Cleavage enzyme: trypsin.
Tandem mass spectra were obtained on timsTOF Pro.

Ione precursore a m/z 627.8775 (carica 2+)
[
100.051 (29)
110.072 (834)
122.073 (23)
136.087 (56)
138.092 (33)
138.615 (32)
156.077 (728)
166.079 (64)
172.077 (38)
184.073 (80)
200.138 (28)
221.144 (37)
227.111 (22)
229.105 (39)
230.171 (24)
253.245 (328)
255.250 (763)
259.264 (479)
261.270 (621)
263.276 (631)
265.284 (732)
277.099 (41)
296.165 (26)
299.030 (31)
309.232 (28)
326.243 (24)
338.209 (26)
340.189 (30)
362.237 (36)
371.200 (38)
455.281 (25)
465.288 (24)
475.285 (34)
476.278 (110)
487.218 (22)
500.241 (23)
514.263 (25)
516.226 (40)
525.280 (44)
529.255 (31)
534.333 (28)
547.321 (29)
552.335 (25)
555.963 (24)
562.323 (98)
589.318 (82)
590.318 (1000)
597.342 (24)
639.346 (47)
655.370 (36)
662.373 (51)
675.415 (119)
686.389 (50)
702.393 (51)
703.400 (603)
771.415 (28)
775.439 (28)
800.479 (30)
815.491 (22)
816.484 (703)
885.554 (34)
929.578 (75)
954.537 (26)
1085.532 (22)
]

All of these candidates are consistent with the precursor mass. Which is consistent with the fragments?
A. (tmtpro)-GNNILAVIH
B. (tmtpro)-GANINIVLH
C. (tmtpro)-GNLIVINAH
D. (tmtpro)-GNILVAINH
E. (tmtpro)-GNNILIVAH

Result: E, (tmtpro)-GNNILIVAH.

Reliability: 0.99
Peaks accounted for: y1 156.077 | y2 227.111 | b1 362.237 | b2 476.278 | b3 590.318 | b4 703.400 | b5 816.484 | b6 929.578 | b4-NH3 686.389 | a3 562.323 | internal LIV 326.243 | immonium H 110.072